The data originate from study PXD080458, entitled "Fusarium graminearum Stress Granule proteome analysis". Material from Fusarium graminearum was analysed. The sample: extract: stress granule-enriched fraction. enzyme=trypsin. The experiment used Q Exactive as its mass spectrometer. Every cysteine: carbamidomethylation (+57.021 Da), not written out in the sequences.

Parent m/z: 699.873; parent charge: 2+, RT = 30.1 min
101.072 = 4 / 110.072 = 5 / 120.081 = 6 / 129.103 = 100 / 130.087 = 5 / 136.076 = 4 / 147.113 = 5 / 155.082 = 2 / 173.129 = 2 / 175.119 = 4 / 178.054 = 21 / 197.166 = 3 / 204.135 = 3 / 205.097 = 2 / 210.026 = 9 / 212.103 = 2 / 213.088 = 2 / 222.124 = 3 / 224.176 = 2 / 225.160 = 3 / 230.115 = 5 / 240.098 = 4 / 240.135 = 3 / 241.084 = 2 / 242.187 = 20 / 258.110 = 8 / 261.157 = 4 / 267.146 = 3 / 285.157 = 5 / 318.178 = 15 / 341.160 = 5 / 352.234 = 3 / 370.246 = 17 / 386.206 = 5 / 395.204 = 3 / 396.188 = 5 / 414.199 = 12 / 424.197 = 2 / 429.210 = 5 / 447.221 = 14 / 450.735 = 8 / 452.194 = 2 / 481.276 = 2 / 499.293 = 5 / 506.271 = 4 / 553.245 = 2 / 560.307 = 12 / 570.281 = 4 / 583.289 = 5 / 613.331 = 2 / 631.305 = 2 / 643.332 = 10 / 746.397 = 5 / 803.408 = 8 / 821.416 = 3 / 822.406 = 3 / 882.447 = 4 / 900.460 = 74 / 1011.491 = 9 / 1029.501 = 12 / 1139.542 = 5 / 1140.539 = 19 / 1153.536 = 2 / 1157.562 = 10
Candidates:
1. LKQEPGWLEGGGK (prob. 0.99)
Modifications: none; Chemical formula: C63H99N17O19; Calculated monoisotopic mass: 1397.7303 Da; Taxon: Gibberella zeae; Precursor neutral mass: 1397.731 Da; Stretches of unproven order: G6-W7
Explained peaks: 101.072: Imm-Q | 129.103: y1-H2O | 130.087: y1-NH3 | 147.113: y1 | 155.082: int(PG) | 204.135: y2 | 224.176: b2-H2O | 225.160: b2-NH3 | 230.115: int(QE-CO) | 240.098: int(QE-H2O) | 242.187: b2 | 258.110: int(QE) | 261.157: y3 | 318.178: y4 | 341.160: int(PGW) | 352.234: b3-H2O | 370.246: b3 | 386.206: int(KQE) | 429.210: y5-H2O | 447.221: y5 | 450.735: y9²⁺ | 481.276: b4-H2O | 499.293: b4 | 560.307: y6 | 570.281: y11-H2O²⁺ | 583.289: int(PGWLE) | 643.332: y12²⁺ | 803.408: y8 | 882.447: y9-H2O | 900.460: y9 | 1011.491: y10-H2O | 1029.501: y10 | 1139.542: y11-H2O | 1140.539: y11-NH3 | 1157.562: y11